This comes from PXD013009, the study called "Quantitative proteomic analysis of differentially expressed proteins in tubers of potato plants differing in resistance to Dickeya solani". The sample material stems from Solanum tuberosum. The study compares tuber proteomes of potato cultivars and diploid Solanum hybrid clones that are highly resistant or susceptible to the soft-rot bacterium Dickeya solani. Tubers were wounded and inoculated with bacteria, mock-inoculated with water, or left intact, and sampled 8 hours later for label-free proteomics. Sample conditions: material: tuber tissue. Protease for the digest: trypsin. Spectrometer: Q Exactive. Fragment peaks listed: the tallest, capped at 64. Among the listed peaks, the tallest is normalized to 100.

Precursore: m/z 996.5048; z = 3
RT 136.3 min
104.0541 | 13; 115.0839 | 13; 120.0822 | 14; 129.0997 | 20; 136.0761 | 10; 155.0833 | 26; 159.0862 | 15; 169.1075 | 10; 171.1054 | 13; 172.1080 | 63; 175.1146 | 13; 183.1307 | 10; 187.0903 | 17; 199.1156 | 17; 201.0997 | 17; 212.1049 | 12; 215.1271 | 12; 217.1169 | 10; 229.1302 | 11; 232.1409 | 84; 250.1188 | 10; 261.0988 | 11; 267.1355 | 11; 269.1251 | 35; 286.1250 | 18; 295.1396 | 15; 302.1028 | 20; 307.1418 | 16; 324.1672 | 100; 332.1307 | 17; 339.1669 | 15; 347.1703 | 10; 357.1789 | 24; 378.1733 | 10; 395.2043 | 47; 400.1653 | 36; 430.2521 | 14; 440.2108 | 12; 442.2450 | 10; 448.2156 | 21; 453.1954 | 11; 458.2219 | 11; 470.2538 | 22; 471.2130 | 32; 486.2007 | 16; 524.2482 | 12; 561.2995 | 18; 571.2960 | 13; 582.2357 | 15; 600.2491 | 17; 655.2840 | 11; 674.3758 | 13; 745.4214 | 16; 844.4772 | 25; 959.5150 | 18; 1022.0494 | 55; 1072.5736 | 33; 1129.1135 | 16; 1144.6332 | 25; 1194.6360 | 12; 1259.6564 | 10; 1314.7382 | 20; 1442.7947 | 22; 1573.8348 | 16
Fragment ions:
mz,ion
232.1409,y2
347.1703,y3
448.2156,y4
561.2995,y5
745.4214,y7
959.5150,y9
1144.6332,y11
1314.7382,y13
1442.7947,y15
1573.8348,y16
1022.0494,y21 2+
1072.5736,y22 2+
1129.1135,y23 2+
1194.6360,y24 2+
212.1049,b3
269.1251,b4
400.1653,b5
600.2491,b7
453.1954,b6-H2O
582.2357,b7-H2O
155.0833,int(GP)
332.1307,int(MAE)
357.1789,int(PTSA)
486.2007,int(PGMAE)
104.0541,immonium M
Matches:
1. GGPGMAEMLTPTSAIMGAGLGKDVALLTDGR | confident, 99%
Modified residues: none; Elemental formula: C126H215N35O42S3; Theoretical neutral mass: 2986.4926 Da; Precursor mass error: -0.0 ppm; Bonds covered: 17 of 30; Taxon: Solanum tuberosum; Order not shown by the fragments: G1-P3, A6-E7, P11-I15, G17-A18, G19-L20, G21-K22, D23-V24, A25-L26, G30-R31